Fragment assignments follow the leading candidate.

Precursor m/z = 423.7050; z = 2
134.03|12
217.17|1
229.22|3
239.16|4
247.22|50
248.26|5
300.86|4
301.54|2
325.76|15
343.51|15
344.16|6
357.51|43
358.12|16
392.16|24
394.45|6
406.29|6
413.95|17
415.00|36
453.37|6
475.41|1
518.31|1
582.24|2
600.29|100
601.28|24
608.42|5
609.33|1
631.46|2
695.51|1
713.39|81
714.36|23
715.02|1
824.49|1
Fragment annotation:
y1	134.03
y2	247.22
y3	394.45
y5	608.42
b2	239.16
b4	453.37
b5	600.29
b5++	300.86
b6	713.39
b6++	357.51
y2-H2O	229.22
b5-H2O	582.24
b6-H2O	695.51
parent-H2O++	415.00
b5 iso1	601.28
y5 iso1	609.33
b6 iso1	714.36
Putative IDs:
1) THTLM[Oxidation]LD, 98%
PTMs: oxidation on M5
Formula: C35H59N9O13S
Monoisotopic mass: 845.3953 Da
Precursor error: +0.2 ppm
Matched intensity: 78%
Bond coverage: 4 of 6
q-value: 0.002
From protein: NAD(P)H-quinone oxidoreductase chain 4-1 (ndhD1, P32421)
Organism: Synechocystis sp.
Observed mass: 845.395 Da
Residues the ladder does not order: T1-H2, T3-L4

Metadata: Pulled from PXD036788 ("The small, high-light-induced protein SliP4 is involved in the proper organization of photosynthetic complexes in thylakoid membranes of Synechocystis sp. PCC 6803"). Organism(s): Synechocystis sp. PCC 6803. Protease used: trypsin. The data come from LTQ Orbitrap Velos. Fragment masses are of low resolution, good to about 0.5 m/z.